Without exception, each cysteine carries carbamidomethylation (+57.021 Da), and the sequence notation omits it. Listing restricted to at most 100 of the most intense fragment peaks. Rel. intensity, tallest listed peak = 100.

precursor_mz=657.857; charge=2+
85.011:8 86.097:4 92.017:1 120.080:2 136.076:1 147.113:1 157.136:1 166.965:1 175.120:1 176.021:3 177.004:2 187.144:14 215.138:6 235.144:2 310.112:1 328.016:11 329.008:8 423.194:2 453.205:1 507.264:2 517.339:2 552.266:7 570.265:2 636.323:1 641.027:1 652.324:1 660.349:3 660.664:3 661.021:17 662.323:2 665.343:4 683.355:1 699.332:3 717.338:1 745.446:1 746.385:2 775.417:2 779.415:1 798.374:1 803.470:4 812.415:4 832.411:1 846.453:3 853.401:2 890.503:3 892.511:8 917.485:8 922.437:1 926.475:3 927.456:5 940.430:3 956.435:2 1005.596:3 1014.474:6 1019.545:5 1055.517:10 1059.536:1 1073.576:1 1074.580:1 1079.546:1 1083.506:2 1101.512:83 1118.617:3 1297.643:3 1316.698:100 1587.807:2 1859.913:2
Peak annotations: 86.10 immonium L/I | 175.12 y1 | 662.32 y6 | 775.42 y7 | 846.45 y8 | 917.49 y9 | 1073.58 y11 | 1074.58 y11 isotope
Potential peptides:
1. AAVGVAALAVEGMR: strong
PTMs: none; Formula: C56H99N17O17S; Calculated mass: 1313.7126 Da; Share of listed intensity explained: 6%; Bond coverage: 6 of 13; Neutral mass: 1313.699 Da

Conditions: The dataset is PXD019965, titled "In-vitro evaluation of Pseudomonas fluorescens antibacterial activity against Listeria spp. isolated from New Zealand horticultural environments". Source organism: Pseudomonas fluorescens. Pseudomonas fluorescens isolates from an apple packhouse that inhibit Listeria on solid media were profiled by whole-cell lysate proteomics to compare secretion system proteins, especially the type VI secretion system, among strains. Four strains were analysed. Sample conditions: material: cells; medium: BHI broth; time: 24 h growth; extract: whole-cell lysate, tryptic digest. Protein cleavage by trypsin. Run on TripleTOF 6600.